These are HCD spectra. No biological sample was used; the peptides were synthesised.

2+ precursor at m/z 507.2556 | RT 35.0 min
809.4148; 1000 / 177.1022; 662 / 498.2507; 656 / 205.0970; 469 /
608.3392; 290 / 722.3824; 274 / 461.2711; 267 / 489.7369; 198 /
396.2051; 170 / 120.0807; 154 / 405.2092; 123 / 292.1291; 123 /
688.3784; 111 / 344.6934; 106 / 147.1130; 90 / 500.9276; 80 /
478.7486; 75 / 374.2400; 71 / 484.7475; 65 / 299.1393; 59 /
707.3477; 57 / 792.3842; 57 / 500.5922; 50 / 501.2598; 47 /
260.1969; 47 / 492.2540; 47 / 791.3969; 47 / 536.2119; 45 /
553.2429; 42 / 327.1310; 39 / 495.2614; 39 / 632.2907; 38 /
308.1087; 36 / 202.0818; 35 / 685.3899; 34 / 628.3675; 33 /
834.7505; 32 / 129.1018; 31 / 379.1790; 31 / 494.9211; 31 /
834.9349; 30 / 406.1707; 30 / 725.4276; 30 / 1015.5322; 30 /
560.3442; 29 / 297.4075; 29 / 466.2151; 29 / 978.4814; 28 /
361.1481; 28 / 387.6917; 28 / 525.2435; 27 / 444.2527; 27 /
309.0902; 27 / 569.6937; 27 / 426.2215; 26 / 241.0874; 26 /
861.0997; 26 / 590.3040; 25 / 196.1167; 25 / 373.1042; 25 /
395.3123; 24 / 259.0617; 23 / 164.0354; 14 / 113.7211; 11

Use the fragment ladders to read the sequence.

The precursor at m/z 507.2556 with charge 2+ has a neutral mass of 1012.497 Da.

Reading from the C-terminal end, the y series starts at water plus a proton (19.018):
y1 147.1130: +128.0952 = K
y2 260.1969: +113.0839 = L/I
y3 374.2400: +114.0431 = N
y4 461.2711: +87.0311 = S
y5 608.3392: +147.0681 = F
y6 722.3824: +114.0432 = N
y7 809.4148: +87.0324 = S
From the last y ion up to MH+: 204.09 = maybe F + G; order not shown

From a start of one proton (1.007), the b ions read from the N-terminal end:
b2 205.0970: +204.0897 = maybe F + G; order not shown
b3 292.1291: +87.0321 = S
b4 406.1707: +114.0416 = N
b5 553.2429: +147.0722 = F

The steps fix (204.0897 Da)SNFSNLK, where a mass stands for residues that they leave open. L = Leu or Ile.

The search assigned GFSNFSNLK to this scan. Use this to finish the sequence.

204.0897 Da is GF, whose residues add up to 204.090.
Peptide mass: 1012.498 Da (calculated).

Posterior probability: 0.99
Annotation: 147.11 [y1], 260.20 [y2], 374.24 [y3], 461.27 [y4], 608.34 [y5], 722.38 [y6], 809.41 [y7], 405.21 [y7²⁺], 478.75 [y8²⁺], 205.10 [b2], 292.13 [b3], 406.17 [b4], 553.24 [b5], 129.10 [y1-H2O], 791.40 [y7-H2O], 792.38 [y7-NH3], 396.21 [y7-H2O²⁺], 536.21 [b5-NH3], 177.10 [a2], 525.24 [a5], 498.25 [precursor-H2O²⁺], 202.08 [internal SN], 120.08 [imm(F)]